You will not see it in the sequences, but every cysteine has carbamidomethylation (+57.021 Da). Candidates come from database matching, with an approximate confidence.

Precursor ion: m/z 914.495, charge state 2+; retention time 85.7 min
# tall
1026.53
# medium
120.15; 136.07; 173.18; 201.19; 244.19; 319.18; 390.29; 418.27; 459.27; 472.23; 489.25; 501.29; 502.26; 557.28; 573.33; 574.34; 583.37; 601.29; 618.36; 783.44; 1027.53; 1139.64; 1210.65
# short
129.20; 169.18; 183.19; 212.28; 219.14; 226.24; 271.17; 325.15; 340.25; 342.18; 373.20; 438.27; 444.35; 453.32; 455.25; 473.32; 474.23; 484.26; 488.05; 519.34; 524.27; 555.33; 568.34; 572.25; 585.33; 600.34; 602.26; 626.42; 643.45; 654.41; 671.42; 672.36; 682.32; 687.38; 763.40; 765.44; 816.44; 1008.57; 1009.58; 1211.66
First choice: TVFGNVALPLELDNTPK [99%]
Molecular formula: C83H134N20O26 | Share of listed intensity explained: 58% | Cleavages seen: 10 of 16 | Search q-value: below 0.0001 | Residues the ladder does not order: T1-V2, F3-N5, P9-L10, N14-T15, P16-K17
Matched peaks: 120.15 = imm. F, 129.20 = y1-H2O, 173.18 = a2, 183.19 = b2-H2O, 201.19 = b2, 226.24 = y2-H2O, 244.19 = y2, 459.27 = y4, 501.29 = b5-H2O, 502.26 = b5-NH3, 519.34 = b5, 557.28 = y5-NH3, 574.34 = y5, 600.34 = b6-H2O, 601.29 = b6-NH3, 618.36 = b6, 671.42 = b7-H2O, 672.36 = b7-NH3, 687.38 = y6, 816.44 = y7, 1008.57 = y9-H2O, 1026.53 = y9, 1027.53 = y9 isotope, 1139.64 = y10, 1210.65 = y11, 1211.66 = y11 isotope

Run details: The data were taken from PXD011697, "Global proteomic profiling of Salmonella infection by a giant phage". The sample was obtained from Salmonella phage SPN3US. Recorded for this sample: material: cells; medium: M9CA medium with glucose. Proteolysis was carried out with trypsin. Mass spectrometer: Orbitrap Fusion Lumos. Expect fragment mass errors of up to 0.5 m/z.